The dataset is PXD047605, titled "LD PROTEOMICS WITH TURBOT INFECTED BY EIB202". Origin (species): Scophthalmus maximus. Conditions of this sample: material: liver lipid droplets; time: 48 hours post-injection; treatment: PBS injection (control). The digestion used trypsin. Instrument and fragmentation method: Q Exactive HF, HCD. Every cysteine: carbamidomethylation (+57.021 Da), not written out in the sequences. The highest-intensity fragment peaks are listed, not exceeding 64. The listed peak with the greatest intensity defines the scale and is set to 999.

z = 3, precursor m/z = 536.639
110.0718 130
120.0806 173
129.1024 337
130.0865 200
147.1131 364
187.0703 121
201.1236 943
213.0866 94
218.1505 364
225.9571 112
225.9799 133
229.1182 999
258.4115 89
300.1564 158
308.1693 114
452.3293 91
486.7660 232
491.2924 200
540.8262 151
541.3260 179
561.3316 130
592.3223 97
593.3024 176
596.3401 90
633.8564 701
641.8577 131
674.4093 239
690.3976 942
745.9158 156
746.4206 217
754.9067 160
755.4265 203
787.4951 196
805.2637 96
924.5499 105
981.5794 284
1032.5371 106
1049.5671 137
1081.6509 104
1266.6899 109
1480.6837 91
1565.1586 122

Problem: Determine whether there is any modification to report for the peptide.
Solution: None to report.

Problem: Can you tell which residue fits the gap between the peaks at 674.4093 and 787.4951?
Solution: The gap amounts to 113.0858; the matching residue is leucine or isoleucine (L/I) at residue mass 113.0841.

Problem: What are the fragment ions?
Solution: 110.0718 (imm(H)); 129.1024 (y1-H2O+); 130.0865 (y1-NH3+); 147.1131 (y1+); 187.0703 (internal GE); 201.1236 (a2+); 218.1505 (y2+); 229.1182 (b2+); 300.1564 (internal ELG); 491.2924 (y9++); 540.8262 (y10++); 541.3260 (y10++ isotope); 561.3316 (y5+); 596.3401 (y11-H2O++); 633.8564 (y12++); 674.4093 (y6+); 690.3976 (y13++); 745.9158 (y14-H2O++); 746.4206 (y14-H2O++ isotope); 787.4951 (y7+); 924.5499 (y8+); 981.5794 (y9+); 1266.6899 (y12+)

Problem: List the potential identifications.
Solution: VELGEVGHILTEIAK - 99%

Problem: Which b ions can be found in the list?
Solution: b2.

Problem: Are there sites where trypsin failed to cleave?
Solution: None were missed.

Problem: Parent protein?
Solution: Large ribosomal subunit protein uL16m (F2P81_004413, A0A2U9BBU2), residues 293 to 307; it is shared, with other genes numbering 1.